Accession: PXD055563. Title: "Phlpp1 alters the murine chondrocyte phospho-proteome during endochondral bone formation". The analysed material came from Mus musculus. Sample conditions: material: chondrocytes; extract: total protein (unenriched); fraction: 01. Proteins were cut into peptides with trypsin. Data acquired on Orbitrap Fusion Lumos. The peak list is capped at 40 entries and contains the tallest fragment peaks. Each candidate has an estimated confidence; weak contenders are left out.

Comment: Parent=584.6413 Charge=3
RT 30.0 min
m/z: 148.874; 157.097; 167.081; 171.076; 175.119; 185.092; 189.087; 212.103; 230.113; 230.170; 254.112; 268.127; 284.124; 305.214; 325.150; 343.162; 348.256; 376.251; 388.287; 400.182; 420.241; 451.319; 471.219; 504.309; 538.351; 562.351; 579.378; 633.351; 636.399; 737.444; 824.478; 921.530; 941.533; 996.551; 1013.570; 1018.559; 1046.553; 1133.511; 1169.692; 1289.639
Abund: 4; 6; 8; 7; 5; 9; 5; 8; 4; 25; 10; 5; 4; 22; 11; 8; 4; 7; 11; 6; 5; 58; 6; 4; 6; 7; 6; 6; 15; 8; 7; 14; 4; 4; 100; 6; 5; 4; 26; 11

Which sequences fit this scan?
#1 STQTAPSSAPSTGQK(+304.21) - near certain, 99%

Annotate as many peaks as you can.
y1 at 451.319, cleaved tag at 305.214, y3 at 636.399, y6 at 921.530, y4 at 737.444, int(APSS) at 343.162, y2-NH3 at 562.351, y5 at 824.478, b2-H2O at 171.076, b5-H2O at 471.219, b4-H2O at 400.182, y2 at 579.378, b2 at 189.087

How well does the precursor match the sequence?
theoretical_mz=584.6413; error=-0.1 ppm.